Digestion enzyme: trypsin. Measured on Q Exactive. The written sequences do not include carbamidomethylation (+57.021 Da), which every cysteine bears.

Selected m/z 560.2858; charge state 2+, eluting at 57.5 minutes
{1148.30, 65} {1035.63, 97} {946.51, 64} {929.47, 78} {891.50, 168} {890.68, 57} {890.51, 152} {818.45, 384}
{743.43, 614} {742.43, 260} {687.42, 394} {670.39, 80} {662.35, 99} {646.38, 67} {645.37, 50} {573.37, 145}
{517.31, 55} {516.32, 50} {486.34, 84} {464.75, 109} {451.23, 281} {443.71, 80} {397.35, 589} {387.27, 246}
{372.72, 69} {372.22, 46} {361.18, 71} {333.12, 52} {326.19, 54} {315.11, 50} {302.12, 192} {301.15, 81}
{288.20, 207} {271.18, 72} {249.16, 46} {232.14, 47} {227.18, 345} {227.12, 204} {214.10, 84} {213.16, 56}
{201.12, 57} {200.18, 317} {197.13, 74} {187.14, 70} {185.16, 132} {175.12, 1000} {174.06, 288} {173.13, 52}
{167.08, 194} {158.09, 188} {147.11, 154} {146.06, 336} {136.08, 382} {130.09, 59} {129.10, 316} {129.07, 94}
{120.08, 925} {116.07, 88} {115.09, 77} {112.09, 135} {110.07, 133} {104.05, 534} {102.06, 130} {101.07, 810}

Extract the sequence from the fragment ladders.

The precursor ion (m/z 560.2858, charge 2+) has a neutral mass of 1118.557 Da.

Start at 19.018 (water plus a proton) and follow the y series from the C-terminus:
y1 175.12: +156.10 = R
y2 288.20: +113.08 = L/I
y3 387.27: +99.07 = V
y4 486.34: +99.07 = V
y5 573.37: +87.03 = S
y6 687.42: +114.05 = N
y7 818.45: +131.03 = M
y8 946.51: +128.06 = Q
Final y -> MH+: 173.05 = M with the terminal +42.01

Reading the b ions from the N-terminus, with a proton (1.007) as the start:
b1 174.06: +173.05 = M with the terminal +42.01
b2 302.12: +128.06 = Q

The peptide comes out as (ac)-MQMNSVVIR, calculated mass 1118.558 Da. These steps cannot tell L from I.

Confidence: 0.99
Ions assigned: 101.07 Imm-Q | 104.05 Imm-M | 112.09 Imm-R-NH3 | 146.06 a1 | 158.09 y1-NH3 | 174.06 b1 | 175.12 y1 | 271.18 y2-NH3 | 288.20 y2 | 301.15 int. NSV | 302.12 b2 | 315.11 int. MNS-H2O | 333.12 int. MNS | 387.27 y3 | 464.75 y8-H2O^2+ | 486.34 y4 | 573.37 y5 | 670.39 y6-NH3 | 687.42 y6 | 818.45 y7 | 929.47 y8-NH3 | 946.51 y8